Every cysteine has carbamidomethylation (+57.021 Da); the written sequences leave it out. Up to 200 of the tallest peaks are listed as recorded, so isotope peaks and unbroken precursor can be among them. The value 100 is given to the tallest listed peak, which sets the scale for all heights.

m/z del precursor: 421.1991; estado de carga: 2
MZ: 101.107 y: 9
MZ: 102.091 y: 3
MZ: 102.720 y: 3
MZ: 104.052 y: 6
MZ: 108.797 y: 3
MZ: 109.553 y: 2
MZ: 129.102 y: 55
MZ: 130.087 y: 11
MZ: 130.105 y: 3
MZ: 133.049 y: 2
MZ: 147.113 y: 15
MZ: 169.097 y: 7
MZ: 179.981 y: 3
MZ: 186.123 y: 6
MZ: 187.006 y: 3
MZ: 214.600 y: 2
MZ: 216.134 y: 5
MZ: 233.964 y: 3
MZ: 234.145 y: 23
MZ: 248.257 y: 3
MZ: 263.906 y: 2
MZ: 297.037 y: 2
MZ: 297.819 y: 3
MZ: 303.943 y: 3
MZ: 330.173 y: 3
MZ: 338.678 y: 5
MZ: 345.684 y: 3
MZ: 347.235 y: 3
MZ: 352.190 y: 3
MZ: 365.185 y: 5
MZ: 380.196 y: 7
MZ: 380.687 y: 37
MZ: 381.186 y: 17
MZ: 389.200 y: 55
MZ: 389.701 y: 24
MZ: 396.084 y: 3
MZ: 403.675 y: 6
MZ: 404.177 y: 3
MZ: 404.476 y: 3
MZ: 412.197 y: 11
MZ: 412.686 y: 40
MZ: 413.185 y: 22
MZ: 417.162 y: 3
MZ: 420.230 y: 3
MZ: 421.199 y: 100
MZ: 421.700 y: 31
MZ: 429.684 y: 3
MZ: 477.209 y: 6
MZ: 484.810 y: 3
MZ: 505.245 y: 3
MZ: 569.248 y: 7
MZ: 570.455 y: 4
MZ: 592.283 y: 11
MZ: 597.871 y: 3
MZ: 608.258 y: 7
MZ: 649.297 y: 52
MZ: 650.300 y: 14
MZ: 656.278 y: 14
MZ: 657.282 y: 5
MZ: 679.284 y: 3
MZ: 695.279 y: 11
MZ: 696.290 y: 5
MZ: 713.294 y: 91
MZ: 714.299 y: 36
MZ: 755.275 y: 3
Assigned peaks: [(101.11, "a1"), (104.05, "M immonium"), (129.10, "y1-H2O"), (130.09, "y1-NH3"), (130.11, "y1-H2O isotope"), (147.11, "y1"), (169.10, "b2-NH3"), (186.12, "b2"), (216.13, "y2-H2O"), (234.15, "y2"), (330.17, "b4"), (365.19, "y3"), (389.20, "precursor-CH4SO^2+"), (389.70, "precursor-CH4SO^2+ isotope"), (412.20, "precursor-H2O^2+"), (412.69, "precursor-NH3^2+"), (413.19, "precursor-NH3^2+ isotope"), (421.20, "precursor^2+"), (421.70, "precursor^2+ isotope"), (477.21, "b5"), (505.25, "y5-CH4SO"), (569.25, "y5"), (608.26, "b6"), (649.30, "y7-CH4SO"), (650.30, "y7-CH4SO isotope"), (656.28, "y6"), (657.28, "y6 isotope"), (695.28, "b7"), (713.29, "y7"), (714.30, "y7 isotope")]
ID: KGSGM(+15.99)MSK
Conf.: 0.99
Formula: C32H60N10O12S2; Protein: Calretinin (CALB2, P22676); Precursor neutral mass: 840.384 Da; Stretches of unproven order: none

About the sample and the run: Species sampled: Homo sapiens. Protein cleavage by trypsin. Fragmentation used: HCD.